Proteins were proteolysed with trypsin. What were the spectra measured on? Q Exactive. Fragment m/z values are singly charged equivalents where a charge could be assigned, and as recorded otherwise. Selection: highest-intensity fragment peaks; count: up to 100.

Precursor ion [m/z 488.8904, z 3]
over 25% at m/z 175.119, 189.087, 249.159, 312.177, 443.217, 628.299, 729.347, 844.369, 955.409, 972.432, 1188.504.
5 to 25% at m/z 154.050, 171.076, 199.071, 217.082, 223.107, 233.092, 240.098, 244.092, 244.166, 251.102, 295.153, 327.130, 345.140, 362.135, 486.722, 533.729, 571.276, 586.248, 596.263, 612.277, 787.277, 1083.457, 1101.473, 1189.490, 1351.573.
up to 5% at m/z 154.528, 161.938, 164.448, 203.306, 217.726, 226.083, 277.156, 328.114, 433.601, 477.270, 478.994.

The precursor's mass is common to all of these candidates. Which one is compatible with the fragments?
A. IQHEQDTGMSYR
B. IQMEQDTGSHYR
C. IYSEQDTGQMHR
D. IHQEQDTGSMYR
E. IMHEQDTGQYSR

C, which is IYSEQDTGQMHR. Matched b and y ions stand at 2 for A, 2 for B, 13 for C, 2 for D and 3 for E.

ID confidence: firm, 99%
Fragment annotation:
- y1, 175.119
- int(SE-CO), 189.087
- int(SE-H2O), 199.071
- int(SE), 217.082
- int(YS-CO), 223.107
- int(YS-H2O), 233.092
- int(QD), 244.092
- a2, 249.159
- int(YS), 251.102
- b2, 277.156
- y2-NH3, 295.153
- y2, 312.177
- int(SEQ-H2O), 327.130
- int(SEQ), 345.140
- y3, 443.217
- y8(2+), 486.722
- y4, 571.276
- y10-NH3(2+), 586.248
- y5, 628.299
- y6, 729.347
- y7, 844.369
- y8-NH3, 955.409
- y8, 972.432
- y9-H2O, 1083.457
- y9, 1101.473
- y10, 1188.504
- y11, 1351.573